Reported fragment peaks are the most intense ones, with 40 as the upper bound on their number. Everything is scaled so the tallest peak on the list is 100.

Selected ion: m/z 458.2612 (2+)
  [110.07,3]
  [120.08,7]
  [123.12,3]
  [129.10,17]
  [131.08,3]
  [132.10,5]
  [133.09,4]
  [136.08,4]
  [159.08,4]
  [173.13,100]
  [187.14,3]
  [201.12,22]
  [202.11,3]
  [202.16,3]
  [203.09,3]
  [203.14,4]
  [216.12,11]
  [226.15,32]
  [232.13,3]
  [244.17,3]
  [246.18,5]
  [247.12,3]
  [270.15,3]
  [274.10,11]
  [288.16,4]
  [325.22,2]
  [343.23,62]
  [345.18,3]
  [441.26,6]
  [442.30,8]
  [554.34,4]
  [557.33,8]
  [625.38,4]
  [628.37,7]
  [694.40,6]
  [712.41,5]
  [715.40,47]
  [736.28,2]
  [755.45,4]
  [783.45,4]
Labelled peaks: y(2) +KV 246.18; y(3) +P 343.23; y(4) +V 442.30; y(5) +D 557.33; y(6) +A 628.37; y(7) +S 715.40; b(2) +SL 201.12; b(3) +S 288.16; y(3)-18 325.22; b(3)-18 270.15; a(2) 173.13; internal SA-28 131.08; internal SA 159.08; internal PK 226.15; internal SAD 274.10
Suggested sequence: SLSADVPKV
Certainty: 98%
Molecular formula: C40H70N10O14; Calculated monoisotopic mass: 914.5073 Da; Precursor mass error: +0.6 ppm; Bond coverage: 6 of 8; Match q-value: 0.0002; From protein: Ethanolamine kinase 2 (ETNK2, Q9NVF9); Protein positions: 214-222; Species: Homo sapiens; Order not shown by the fragments: S1-L2, K8-V9

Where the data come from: Species sampled: Homo sapiens. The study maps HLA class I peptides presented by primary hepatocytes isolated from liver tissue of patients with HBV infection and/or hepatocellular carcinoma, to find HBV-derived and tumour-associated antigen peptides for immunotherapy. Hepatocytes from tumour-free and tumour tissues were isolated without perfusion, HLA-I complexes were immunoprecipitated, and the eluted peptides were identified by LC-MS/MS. Conditions of this sample: extract: HLA-I bound peptides (immunoprecipitation). The peptides were measured without protease digestion. Spectra were acquired by HCD fragmentation; the instrument was Orbitrap Fusion Lumos.